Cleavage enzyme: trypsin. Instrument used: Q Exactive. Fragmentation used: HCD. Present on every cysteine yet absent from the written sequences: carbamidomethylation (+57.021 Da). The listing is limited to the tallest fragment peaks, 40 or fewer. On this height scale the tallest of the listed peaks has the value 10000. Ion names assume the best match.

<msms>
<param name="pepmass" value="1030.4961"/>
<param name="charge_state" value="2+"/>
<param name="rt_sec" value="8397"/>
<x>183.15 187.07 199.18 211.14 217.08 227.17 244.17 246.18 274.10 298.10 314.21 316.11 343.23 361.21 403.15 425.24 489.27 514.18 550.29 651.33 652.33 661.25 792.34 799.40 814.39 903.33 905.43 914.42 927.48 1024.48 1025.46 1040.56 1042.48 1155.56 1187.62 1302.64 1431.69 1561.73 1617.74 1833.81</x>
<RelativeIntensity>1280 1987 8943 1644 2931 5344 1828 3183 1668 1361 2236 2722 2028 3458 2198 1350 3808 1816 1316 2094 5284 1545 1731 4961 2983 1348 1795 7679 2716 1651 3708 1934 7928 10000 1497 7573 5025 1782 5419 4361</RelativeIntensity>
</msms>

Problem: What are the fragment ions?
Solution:
187.07 internal EG
199.18 a2
217.08 internal SE
227.17 b2
246.18 y2
274.10 internal SEG
298.10 internal EGE-H2O
314.21 b3
316.11 internal EGE
361.21 y3
403.15 internal SEGE
425.24 b4-H2O
489.27 y4
652.33 y5
799.40 y6
905.43 b8
914.42 y7
1024.48 y8-H2O
1025.46 y8-NH3
1042.48 y8
1155.56 y9
1302.64 y10
1431.69 y11
1617.74 y13
1833.81 y15

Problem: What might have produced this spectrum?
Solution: ILSEGEEFLQDFYQDVK
Confidence in the match: 99%
Other candidates: none in contention

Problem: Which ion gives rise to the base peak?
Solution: The ion y9 accounts for m/z 1155.56: the last 9 residues (LQDFYQDVK), charge 1+.